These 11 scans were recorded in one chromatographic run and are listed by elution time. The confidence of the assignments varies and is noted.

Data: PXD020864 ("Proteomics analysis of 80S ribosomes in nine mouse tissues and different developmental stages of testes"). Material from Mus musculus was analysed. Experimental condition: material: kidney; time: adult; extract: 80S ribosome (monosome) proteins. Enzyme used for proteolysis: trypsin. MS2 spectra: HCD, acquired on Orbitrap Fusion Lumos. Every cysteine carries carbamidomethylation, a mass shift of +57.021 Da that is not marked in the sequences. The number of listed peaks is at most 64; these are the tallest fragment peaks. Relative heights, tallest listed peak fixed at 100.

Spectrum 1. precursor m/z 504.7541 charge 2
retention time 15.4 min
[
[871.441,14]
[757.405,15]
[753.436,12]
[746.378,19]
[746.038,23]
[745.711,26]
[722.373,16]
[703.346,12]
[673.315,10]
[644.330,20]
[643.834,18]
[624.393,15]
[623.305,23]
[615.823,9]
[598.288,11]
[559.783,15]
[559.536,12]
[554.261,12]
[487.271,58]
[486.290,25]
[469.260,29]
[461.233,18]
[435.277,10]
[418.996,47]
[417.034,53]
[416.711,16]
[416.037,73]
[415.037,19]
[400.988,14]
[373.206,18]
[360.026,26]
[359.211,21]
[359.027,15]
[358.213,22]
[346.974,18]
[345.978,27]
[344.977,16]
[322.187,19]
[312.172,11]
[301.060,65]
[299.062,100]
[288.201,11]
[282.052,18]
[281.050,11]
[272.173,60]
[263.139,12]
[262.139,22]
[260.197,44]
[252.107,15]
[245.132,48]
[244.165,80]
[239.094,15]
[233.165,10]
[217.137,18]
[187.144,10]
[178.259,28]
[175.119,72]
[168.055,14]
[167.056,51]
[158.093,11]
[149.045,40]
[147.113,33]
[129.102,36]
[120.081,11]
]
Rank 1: HNLSPMPGR
How sure: leaning
Other possibilities: GTQVYSPEK [doubtful]
The fragments do not clearly separate these candidates.
Labelled peaks (first sequence):
175.12 y(1)+
644.33 y(6)+
757.41 y(7)+
871.44 y(8)+
252.11 b(2)+
158.09 y(1)-NH3+
312.17 y(3)-NH3+

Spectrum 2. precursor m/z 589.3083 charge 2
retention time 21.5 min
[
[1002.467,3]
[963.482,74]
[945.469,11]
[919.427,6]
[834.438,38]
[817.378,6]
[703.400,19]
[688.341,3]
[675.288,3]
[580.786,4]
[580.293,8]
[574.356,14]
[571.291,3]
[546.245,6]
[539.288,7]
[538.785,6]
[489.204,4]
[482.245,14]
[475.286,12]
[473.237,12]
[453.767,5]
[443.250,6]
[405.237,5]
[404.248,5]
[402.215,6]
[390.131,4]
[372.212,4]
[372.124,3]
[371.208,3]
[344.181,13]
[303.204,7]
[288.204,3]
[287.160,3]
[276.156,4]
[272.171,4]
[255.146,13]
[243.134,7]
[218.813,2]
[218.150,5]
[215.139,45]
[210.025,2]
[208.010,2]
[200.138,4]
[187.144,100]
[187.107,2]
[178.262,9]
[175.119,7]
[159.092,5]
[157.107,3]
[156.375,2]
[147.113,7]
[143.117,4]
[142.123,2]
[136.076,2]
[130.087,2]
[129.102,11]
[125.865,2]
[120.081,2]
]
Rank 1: TLEMEVAKEK
How sure: confident
Other possibilities: none close
PTMs: none | Precursor error: -3.4 ppm | Intensity explained: 73%
Labelled peaks:
147.11 y(1)+
276.16 y(2)+
404.25 y(3)+
475.29 y(4)+
574.36 y(5)+
703.40 y(6)+
834.44 y(7)+
963.48 y(8)+
482.25 y(8)++
538.79 y(9)++
215.14 b(2)+
344.18 b(3)+
129.10 y(1)-H2O+
130.09 y(1)-NH3+
945.47 y(8)-H2O+
473.24 y(8)-H2O++
187.14 a(2)+
200.14 int AK
243.13 int LE
372.12 int EME-H2O
390.13 int EME
489.20 int EMEV
539.29 y(9)++ 13C

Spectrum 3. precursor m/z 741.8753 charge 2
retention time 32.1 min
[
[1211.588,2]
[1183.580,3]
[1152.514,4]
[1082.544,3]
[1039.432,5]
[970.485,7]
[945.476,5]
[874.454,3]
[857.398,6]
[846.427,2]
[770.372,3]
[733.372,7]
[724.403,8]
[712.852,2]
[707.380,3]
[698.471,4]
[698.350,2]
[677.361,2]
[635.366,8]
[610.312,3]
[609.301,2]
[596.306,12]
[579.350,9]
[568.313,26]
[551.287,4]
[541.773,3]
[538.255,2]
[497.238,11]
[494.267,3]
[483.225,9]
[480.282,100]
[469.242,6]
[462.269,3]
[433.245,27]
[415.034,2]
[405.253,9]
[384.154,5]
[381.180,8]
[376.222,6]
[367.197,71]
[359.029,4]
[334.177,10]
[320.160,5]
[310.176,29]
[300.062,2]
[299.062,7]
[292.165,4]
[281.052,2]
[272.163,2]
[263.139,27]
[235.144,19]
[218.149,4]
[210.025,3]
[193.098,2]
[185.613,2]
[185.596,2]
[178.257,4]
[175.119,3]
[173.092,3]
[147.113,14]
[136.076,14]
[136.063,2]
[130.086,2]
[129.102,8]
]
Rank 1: TAVEHAADEDILAK
How sure: fairly confident
Other possibilities: none close
PTMs: none | Precursor error: -0.1 ppm | Intensity explained: 11%
Labelled peaks:
147.11 y(1)+
218.15 y(2)+
874.45 y(8)+
945.48 y(9)+
1082.54 y(10)+
541.77 y(10)++
1211.59 y(11)+
173.09 b(2)+
272.16 b(3)+
538.26 b(5)+
609.30 b(6)+
1039.43 b(10)+
1152.51 b(11)+
129.10 y(1)-H2O+
130.09 y(1)-NH3+

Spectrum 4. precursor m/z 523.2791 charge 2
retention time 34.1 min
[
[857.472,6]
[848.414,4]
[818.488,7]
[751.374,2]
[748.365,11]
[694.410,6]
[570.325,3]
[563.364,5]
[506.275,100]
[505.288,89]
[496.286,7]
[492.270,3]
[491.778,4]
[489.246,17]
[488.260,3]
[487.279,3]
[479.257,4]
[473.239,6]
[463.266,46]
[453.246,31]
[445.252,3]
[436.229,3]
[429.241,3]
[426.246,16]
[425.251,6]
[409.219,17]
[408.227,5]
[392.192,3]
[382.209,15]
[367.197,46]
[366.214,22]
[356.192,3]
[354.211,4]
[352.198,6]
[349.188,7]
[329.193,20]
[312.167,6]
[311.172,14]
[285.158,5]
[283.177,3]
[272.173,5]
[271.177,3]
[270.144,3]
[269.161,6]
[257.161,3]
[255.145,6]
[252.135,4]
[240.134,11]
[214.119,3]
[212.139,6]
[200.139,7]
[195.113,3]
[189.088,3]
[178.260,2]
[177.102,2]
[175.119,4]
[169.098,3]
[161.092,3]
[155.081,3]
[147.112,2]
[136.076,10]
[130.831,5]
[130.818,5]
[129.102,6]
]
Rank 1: TSYMFLRK
How sure: fairly confident
Other possibilities: none close
PTMs: none | Precursor error: +1.0 ppm | Intensity explained: 7%
Labelled peaks:
147.11 y(1)+
563.36 y(4)+
694.41 y(5)+
857.47 y(6)+
429.24 y(6)++
189.09 b(2)+
129.10 y(1)-H2O+
161.09 a(2)+
136.08 imm(Y)

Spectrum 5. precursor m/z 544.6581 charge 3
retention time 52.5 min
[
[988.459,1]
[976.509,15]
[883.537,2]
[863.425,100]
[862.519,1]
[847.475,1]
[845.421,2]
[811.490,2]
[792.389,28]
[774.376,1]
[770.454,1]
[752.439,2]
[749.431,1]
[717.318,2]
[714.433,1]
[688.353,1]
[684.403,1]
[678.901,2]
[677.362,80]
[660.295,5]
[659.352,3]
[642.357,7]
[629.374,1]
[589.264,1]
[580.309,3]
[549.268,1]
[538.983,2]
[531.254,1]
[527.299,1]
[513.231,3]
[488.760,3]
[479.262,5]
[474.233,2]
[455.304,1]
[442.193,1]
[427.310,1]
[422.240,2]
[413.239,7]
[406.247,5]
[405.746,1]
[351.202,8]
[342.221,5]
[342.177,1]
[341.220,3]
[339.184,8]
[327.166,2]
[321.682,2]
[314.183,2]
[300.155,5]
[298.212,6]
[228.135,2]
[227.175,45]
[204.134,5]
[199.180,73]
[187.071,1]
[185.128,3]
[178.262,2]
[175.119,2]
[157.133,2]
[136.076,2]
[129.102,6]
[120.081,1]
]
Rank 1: KFVNFILKPQLER
How sure: fairly confident
Other possibilities: none close
PTMs: none | Precursor error: -2.1 ppm | Intensity explained: 5%
Labelled peaks:
175.12 y(1)+
642.36 y(5)+
321.68 y(5)++
770.45 y(6)+
883.54 y(7)+
629.37 y(10)++
678.90 y(11)++
752.44 y(12)++
749.43 b(6)+
862.52 b(7)+
527.30 y(4)-H2O+
538.98 precursor-NH3+++
120.08 imm(F)
Looks chimeric with: LLADPTGAFGK (2+), giving y(2)+ 204.13, b(2)+ 227.18, b(3)+ 298.21, y(3)+ 351.20, b(4)+ 413.24, y(4)+ 422.24, y(5)+ 479.26, y(6)+ 580.31, y(7)+ 677.36, y(8)+ 792.39, y(9)+ 863.43, y(10)+ 976.51

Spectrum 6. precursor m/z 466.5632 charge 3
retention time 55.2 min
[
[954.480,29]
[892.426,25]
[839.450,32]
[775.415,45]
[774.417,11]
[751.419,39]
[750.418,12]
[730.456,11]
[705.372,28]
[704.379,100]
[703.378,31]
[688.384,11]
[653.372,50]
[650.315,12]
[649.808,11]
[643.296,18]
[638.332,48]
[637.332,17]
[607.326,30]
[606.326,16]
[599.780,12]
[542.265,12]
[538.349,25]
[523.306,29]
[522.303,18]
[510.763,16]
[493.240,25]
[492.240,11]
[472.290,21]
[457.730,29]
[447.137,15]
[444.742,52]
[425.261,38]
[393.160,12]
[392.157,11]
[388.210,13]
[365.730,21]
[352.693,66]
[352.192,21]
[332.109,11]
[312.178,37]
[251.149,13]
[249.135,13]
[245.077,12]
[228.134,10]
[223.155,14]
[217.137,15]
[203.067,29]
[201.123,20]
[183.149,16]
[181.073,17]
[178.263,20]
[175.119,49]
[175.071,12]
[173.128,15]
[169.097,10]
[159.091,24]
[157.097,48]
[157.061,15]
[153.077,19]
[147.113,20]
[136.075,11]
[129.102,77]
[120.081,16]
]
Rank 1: VDYKADEWLMK
How sure: fairly confident
Other possibilities: none close
PTMs: none | Precursor error: -1.4 ppm | Intensity explained: 12%
Labelled peaks:
147.11 y(1)+
892.43 y(7)+
510.76 y(8)++
649.81 y(10)++
129.10 y(1)-H2O+
136.08 imm(Y)
159.09 imm(W)
650.32 y(10)++ 13C
Looks chimeric with: ISDEDWDIIHR (3+), giving y(1)+ 175.12, b(2)+ 201.12, y(2)+ 312.18, y(3)+ 425.26, y(4)+ 538.35, y(5)+ 653.37, y(6)+ 839.45, y(7)+ 954.48

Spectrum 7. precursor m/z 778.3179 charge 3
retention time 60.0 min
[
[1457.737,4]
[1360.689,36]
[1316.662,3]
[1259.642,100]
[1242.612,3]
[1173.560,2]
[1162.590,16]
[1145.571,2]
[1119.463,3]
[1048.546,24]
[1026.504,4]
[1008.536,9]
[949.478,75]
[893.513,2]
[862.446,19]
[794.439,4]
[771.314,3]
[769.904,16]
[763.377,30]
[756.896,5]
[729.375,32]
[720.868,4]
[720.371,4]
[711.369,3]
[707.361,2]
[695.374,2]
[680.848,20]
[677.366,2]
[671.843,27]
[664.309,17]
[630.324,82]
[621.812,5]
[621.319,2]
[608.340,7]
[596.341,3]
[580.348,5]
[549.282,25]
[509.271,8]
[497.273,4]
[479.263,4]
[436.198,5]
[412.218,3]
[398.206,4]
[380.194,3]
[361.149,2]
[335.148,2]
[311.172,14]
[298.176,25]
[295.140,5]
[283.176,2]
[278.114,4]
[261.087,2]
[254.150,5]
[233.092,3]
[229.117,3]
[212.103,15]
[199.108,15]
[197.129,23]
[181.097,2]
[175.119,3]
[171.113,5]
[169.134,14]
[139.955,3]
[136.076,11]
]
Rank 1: YNTASYFDDHPNHPFTDEY
How sure: tentative
Other possibilities: none close
Labelled peaks:
771.31 y(6)+
1119.46 y(9)+
278.11 b(2)+
261.09 b(2)-NH3+
361.15 b(3)-H2O+
136.08 imm(Y)
Looks chimeric with: VPTPNVSVVDLTCR (2+), giving y(1)+ 175.12, b(2)+ 197.13, b(3)+ 298.18, y(2)+ 335.15, y(3)+ 436.20, b(5)+ 509.27, y(4)+ 549.28, b(6)+ 608.34, y(5)+ 664.31, b(7)+ 695.37, y(6)+ 763.38, b(8)+ 794.44, y(7)+ 862.45, b(9)+ 893.51, y(8)+ 949.48, b(10)+ 1008.54, y(9)+ 1048.55, y(10)+ 1162.59, y(11)+ 1259.64, y(12)+ 1360.69, y(13)+ 1457.74

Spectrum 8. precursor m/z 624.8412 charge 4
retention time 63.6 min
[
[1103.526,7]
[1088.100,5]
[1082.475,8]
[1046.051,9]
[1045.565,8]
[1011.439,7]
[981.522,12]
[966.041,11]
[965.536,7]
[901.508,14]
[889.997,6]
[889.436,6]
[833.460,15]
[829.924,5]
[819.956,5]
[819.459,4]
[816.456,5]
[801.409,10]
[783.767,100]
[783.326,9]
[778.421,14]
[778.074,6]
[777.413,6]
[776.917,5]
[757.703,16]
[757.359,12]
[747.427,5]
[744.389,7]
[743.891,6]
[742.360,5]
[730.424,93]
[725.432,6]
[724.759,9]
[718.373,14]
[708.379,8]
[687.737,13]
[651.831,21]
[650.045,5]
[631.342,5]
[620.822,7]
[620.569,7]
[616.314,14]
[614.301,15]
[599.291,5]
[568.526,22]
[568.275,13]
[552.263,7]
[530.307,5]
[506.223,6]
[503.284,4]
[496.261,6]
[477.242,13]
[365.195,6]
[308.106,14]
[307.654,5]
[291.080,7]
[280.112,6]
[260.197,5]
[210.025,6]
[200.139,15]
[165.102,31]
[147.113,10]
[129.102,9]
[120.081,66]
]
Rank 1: FCQLLWRPRPPTLLSQDQIK
How sure: confident
Other possibilities: none close
PTMs: only the fixed ones | Precursor error: -4.6 ppm | Intensity explained: 50%
Labelled peaks:
147.11 y(1)+
260.20 y(2)+
503.28 y(4)+
631.34 y(5)+
718.37 y(6)+
650.05 y(16)+++
687.74 y(17)+++
730.42 y(18)+++
783.77 y(19)+++
308.11 b(2)+
776.92 b(12)++
833.46 b(13)++
890.00 b(14)++
129.10 y(1)-H2O+
966.04 y(16)-NH3++
620.82 b(9)-NH3++
1046.05 b(17)-H2O++
280.11 a(2)+
120.08 imm(F)
777.41 b(12)++ 13C
Looks chimeric with: NIHDTSDLDAIAKDVFQHSQSR (4+), giving b(3)+ 365.20, y(4)+ 477.24, y(5)+ 614.30, y(6)+ 742.36, b(7)+ 783.33, b(9)+ 1011.44, b(10)+ 1082.48, y(9)+ 1103.53

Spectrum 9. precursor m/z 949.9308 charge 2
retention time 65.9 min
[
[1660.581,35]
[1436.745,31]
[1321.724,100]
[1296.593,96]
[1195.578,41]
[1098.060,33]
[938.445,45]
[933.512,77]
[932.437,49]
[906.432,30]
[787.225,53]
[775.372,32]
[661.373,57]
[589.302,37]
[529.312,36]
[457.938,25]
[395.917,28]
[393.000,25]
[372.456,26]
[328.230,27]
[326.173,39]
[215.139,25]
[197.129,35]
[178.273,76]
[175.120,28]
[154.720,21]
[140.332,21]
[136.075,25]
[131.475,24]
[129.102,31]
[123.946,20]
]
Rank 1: LTEMQTEQYWIEGDR
How sure: fairly confident
Other possibilities: none close
PTMs: none | Precursor error: -2.4 ppm | Intensity explained: 29%
Labelled peaks:
175.12 y(1)+
589.30 y(5)+
775.37 y(6)+
938.45 y(7)+
1296.59 y(10)+
215.14 b(2)+
197.13 b(2)-H2O+
326.17 b(3)-H2O+
136.08 imm(Y)

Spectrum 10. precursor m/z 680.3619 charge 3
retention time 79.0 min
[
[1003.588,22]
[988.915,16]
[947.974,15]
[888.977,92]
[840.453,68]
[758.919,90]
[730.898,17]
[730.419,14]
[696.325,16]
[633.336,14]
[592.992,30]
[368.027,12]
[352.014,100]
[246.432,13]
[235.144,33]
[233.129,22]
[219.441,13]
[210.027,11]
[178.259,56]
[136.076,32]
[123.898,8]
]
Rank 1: YVPYGPVMEVLPYLSRR
How sure: fairly confident
Other possibilities: none close
PTMs: none | Precursor error: -3.5 ppm | Intensity explained: 55%
Labelled peaks:
1003.59 y(8)+
730.42 y(12)++
758.92 y(13)++
840.45 y(14)++
888.98 y(15)++
592.99 y(15)+++
235.14 a(2)+
136.08 imm(Y)

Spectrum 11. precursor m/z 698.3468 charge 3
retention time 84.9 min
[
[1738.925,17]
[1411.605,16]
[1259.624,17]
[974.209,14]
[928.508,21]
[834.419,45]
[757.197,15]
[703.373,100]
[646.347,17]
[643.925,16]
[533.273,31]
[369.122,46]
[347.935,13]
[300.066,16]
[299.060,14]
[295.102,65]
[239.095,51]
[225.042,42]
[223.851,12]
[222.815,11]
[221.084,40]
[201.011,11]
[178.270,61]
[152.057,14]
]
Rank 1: LKTLEEDVMEAMGIQETR
How sure: fairly confident
Other possibilities: none close
PTMs: none | Precursor error: +0.3 ppm | Intensity explained: 33%
Labelled peaks:
533.27 y(4)+
646.35 y(5)+
703.37 y(6)+
834.42 y(7)+
928.51 b(8)+
1259.62 b(11)+